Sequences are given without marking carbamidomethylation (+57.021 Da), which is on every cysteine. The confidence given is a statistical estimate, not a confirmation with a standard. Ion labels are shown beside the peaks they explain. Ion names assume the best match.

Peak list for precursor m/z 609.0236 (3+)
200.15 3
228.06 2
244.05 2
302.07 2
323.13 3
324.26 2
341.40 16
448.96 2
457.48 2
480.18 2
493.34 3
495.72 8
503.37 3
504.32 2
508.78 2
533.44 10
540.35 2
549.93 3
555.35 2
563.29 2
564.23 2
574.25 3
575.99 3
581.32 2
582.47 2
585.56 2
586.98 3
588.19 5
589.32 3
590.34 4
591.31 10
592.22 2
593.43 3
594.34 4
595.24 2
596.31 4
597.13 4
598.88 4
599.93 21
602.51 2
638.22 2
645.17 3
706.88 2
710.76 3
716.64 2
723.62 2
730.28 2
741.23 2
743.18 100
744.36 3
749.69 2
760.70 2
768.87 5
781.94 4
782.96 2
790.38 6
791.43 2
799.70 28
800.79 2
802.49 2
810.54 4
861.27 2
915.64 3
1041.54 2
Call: no reliable match
Measured neutral mass: 1824.049 Da

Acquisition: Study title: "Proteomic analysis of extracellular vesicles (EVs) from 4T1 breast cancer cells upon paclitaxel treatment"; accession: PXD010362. The sample material stems from Mus musculus. Acquisition instrument: LTQ Orbitrap Elite. Fragment tolerance: 0.5 m/z.